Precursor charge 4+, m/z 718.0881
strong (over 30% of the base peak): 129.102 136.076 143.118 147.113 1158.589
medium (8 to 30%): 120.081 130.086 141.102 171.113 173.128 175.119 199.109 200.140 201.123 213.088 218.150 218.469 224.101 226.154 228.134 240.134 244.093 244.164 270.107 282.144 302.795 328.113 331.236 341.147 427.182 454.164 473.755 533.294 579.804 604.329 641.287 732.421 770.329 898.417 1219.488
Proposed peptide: AVQDDAPKADDNEQVDPDDVKASDLAK (0.90)
Molecular formula: C118H189N33O50
Calculated mass: 2868.3261 Da
Explained intensity: 56%
Backbone bonds with an ion: 8 of 26
Neutral mass: 2868.323 Da
Order not fixed by the main ion series: A1-V2, Q3-D16, P17-V20, S23-D24
Labelled peaks: 147.113 is y1 | 218.150 is y2 | 331.236 is y3 | 533.294 is y5 | 604.329 is y6 | 732.421 is y7 | 1158.589 is y11 | 579.804 is y11^2 | 171.113 is b2 | 129.102 is y1-18 | 130.086 is y1-17 | 200.140 is y2-18 | 201.123 is y2-17 | 282.144 is b3-17 | 143.118 is a2 | 328.113 is DPD internal | 427.182 is VDPD internal | 641.287 is PKADDN internal

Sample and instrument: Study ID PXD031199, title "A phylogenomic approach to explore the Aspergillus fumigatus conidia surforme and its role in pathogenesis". The sample: material: conidial surface peptides (trypsin shaving); medium: potato dextrose agar. Proteins were cut into peptides with trypsin. The instrument was Q Exactive HF.